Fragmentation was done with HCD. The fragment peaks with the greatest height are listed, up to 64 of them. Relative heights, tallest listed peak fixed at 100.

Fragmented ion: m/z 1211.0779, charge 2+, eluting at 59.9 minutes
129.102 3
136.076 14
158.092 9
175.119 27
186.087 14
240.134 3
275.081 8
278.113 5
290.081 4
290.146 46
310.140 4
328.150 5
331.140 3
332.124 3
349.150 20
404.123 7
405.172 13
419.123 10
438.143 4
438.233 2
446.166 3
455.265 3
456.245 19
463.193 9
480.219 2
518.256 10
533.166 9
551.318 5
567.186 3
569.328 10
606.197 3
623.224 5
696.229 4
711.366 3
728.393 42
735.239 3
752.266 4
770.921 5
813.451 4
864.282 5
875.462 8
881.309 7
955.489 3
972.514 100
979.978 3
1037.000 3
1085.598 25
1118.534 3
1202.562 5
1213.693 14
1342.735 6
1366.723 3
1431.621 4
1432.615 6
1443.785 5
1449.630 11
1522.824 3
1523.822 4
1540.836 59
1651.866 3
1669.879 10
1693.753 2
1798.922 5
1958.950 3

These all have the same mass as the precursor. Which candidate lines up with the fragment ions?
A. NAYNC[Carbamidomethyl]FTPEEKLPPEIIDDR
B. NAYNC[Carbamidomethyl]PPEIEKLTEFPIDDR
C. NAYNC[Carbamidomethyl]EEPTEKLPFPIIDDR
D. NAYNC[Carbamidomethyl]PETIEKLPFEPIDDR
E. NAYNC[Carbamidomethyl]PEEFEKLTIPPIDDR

C

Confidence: confident, 99%
Peak annotations: 175.119 = y1, 290.146 = y2, 405.172 = y3, 518.256 = y4, 728.393 = y6, 875.462 = y7, 972.514 = y8, 1085.598 = y9, 1213.693 = y10, 1342.735 = y11, 1443.785 = y12, 1540.836 = y13, 770.921 = y13(2+), 1669.879 = y14, 1798.922 = y15, 1958.950 = y16, 979.978 = y16(2+), 1037.000 = y17(2+), 1118.534 = y18(2+), 186.087 = b2, 349.150 = b3, 463.193 = b4, 623.224 = b5, 752.266 = b6, 881.309 = b7, 1449.630 = b12, 1693.753 = b14, 711.366 = y6-NH3, 955.489 = y8-NH3, 1522.824 = y13-H2O, 1523.822 = y13-NH3, 1651.866 = y14-H2O, 331.140 = b3-H2O, 332.124 = b3-NH3, 446.166 = b4-NH3, 606.197 = b5-NH3, 735.239 = b6-NH3, 864.282 = b7-NH3, 1431.621 = b12-H2O, 1432.615 = b12-NH3, 158.092 = a2, 1202.562 = precursor-NH3(2+), 275.081 = int(NC[Carbamidomethyl]), 278.113 = int(YN), 290.081 = int(C[Carbamidomethyl]E), 310.140 = int(EPT-H2O), 328.150 = int(EPT), 404.123 = int(NC[Carbamidomethyl]E), 419.123 = int(C[Carbamidomethyl]EE), 438.143 = int(YNC[Carbamidomethyl]), 455.265 = int(LPFP), 456.245 = int(PTEK), 533.166 = int(NC[Carbamidomethyl]EE), 567.186 = int(YNC[Carbamidomethyl]E), 569.328 = int(PTEKL), 136.076 = Imm-Y